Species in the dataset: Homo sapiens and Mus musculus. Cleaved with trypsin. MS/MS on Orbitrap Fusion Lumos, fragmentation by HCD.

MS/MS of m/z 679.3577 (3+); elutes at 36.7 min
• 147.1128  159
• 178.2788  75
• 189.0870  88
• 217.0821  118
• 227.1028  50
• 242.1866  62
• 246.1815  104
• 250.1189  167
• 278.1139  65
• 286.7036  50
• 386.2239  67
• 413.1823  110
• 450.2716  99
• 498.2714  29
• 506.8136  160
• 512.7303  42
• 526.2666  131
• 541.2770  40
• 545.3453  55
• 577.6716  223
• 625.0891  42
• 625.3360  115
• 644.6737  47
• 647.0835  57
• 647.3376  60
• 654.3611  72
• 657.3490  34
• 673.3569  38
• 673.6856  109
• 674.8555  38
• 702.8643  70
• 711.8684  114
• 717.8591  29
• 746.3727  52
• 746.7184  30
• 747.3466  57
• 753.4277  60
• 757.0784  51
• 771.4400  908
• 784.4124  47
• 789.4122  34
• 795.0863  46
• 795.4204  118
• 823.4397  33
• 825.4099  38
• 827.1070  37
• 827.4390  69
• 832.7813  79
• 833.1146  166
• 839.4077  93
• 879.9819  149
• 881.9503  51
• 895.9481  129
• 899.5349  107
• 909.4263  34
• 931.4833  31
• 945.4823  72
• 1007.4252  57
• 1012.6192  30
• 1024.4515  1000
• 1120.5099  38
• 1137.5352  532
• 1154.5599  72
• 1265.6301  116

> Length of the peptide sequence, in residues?
Peptide length = 16 residues.

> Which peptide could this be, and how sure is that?
- NYIRTC[Carbamidomethyl]TDIKPEWLVK (confidence 0.99)

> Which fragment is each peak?
y1 (147.1128), y2 (246.1815), y4 (545.3453), y6 (771.4400), y6++ (386.2239), y7 (899.5349), y7++ (450.2716), y8 (1012.6192), y8++ (506.8136), y13++ (823.4397), y14++ (879.9819), b2 (278.1139), b7 (909.4263), b8 (1024.4515), b8++ (512.7303), b9 (1137.5352), b10 (1265.6301), b12++ (746.3727), b13++ (839.4077), b14++ (895.9481), b15++ (945.4823), y6-H2O (753.4277), b8-NH3 (1007.4252), b9-NH3 (1120.5099), a2 (250.1189), precursor-H2O+++ (673.3569), precursor-NH3+++ (673.6856), TD-CO internal (189.0870), TD internal (217.0821), PE internal (227.1028), IK internal (242.1866), PEW internal (413.1823), PEWL internal (526.2666), KPEW internal (541.2770), PEWLV internal (625.3360)

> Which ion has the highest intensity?
m/z 1024.4515 is assigned as b8, that is, the first 8 residues (NYIRTCTD), charge 1+.

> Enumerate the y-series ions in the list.
y1, y2, y4, y6, y7, y8, y13 and y14.